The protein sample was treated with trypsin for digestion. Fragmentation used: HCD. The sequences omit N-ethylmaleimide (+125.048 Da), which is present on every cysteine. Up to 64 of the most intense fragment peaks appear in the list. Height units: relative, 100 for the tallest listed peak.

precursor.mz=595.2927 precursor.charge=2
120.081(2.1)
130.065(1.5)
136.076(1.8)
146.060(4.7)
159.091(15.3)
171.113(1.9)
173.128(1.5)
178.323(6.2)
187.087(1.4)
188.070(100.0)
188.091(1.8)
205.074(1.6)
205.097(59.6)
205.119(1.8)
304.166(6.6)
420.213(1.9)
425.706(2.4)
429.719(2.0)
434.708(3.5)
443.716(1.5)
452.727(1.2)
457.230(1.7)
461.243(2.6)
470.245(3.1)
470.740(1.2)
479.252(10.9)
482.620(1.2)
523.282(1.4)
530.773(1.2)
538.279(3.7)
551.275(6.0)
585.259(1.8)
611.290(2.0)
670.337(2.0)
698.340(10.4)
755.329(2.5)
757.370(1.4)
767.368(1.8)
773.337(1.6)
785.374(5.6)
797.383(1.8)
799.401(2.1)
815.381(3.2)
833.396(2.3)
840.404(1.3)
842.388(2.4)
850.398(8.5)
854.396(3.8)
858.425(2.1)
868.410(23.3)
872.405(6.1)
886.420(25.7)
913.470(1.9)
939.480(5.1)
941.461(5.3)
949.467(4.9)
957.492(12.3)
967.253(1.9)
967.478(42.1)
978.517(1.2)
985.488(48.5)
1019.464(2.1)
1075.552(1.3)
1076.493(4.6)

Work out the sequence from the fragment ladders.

Taking the precursor at m/z 595.2927 with its charge of 2+, we get a neutral mass of 1188.571 Da.

The y series goes from the C-terminus, and its starting value is water plus a proton (19.018):
y1 205.097: +186.079 = W
y2 304.166: +99.069 = V
y 833.396: +529.230 = an open gap
y 1019.464: +186.068 = W
y 1076.493: +57.029 = G
What remains between the final y ion and the whole peptide (MH+)? 113.09 = L/I

b series from the N-terminal end, starting value H+ (1.007):
b2 171.113: +170.106 = a gap, perhaps A + V, or G + L/I
b 551.275: +380.162 = an open gap
b 698.340: +147.065 = F
b 785.374: +87.034 = S
b 886.420: +101.046 = T
b 985.488: +99.068 = V
Final b -> MH+ less water: 186.08 = W

b 551.275 plus y 833.396 differs from the neutral mass plus two protons by 194.09 = a gap, perhaps G + H, or P + P

Combined: LGW[194.09 Da]FSTVW. These steps give only the mass of each gap. L is written for L/I.

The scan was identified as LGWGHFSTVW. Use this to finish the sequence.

194.09 = GH (calculated 194.080)
Calculated mass 1188.572 Da; observed 1188.571 Da.

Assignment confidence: confident, 99%
Marked peaks: 120.08 is imm F | 159.09 is imm W | 171.11 is b2 | 187.09 is y1-H2O | 205.10 is y1 | 304.17 is y2 | 434.71 is b8-H2O++ | 443.72 is b8++ | 551.28 is b5 | 698.34 is b6 | 767.37 is b7-H2O | 785.37 is b7 | 815.38 is y7-H2O | 833.40 is y7 | 858.43 is a8 | 868.41 is b8-H2O | 886.42 is b8 | 957.49 is a9 | 967.48 is b9-H2O | 985.49 is b9 | 1019.46 is y8 | 1076.49 is y9